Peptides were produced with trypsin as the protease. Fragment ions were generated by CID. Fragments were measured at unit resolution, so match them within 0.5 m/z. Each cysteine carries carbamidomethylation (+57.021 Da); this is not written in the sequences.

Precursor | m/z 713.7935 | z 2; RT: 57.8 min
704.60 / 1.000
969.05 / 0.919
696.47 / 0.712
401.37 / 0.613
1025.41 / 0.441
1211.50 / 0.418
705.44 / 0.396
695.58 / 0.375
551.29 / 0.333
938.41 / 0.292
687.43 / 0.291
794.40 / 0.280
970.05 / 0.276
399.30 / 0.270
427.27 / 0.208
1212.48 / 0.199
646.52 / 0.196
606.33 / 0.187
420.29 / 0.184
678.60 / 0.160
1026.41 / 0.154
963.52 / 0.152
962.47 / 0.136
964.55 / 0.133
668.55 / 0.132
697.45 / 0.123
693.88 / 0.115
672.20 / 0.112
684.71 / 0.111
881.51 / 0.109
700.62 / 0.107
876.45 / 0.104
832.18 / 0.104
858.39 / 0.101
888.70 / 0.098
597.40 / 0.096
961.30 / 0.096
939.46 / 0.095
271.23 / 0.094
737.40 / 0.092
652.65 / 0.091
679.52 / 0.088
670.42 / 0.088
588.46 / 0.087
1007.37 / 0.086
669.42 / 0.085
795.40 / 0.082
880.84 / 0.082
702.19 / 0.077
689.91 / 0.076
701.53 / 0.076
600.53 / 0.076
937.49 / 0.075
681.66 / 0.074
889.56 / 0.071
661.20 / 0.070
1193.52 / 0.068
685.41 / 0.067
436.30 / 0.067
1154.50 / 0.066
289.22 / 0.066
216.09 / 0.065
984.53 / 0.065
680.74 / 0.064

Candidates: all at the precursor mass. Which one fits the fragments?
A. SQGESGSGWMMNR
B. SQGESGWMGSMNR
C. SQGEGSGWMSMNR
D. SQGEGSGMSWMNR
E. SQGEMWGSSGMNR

Pick A, SQGESGSGWMMNR.

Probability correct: 0.99
Fragment ions: 216.09 (b(2)), 271.23 (y(2)-H2O), 289.22 (y(2)), 420.29 (y(3)), 551.29 (y(4)), 606.33 (y(11)²⁺), 661.20 (y(12)-H2O²⁺), 670.42 (y(12)²⁺), 672.20 (b(8)-H2O), 704.60 (precursor-H2O²⁺), 737.40 (y(5)), 794.40 (y(6)), 795.40 (y(6) iso1), 858.39 (b(9)-H2O), 876.45 (b(9)), 881.51 (y(7)), 938.41 (y(8)), 939.46 (y(8) iso1), 1007.37 (b(10)), 1025.41 (y(9)), 1026.41 (y(9) iso1), 1154.50 (y(10)), 1193.52 (y(11)-H2O), 1211.50 (y(11)), 1212.48 (y(11) iso1)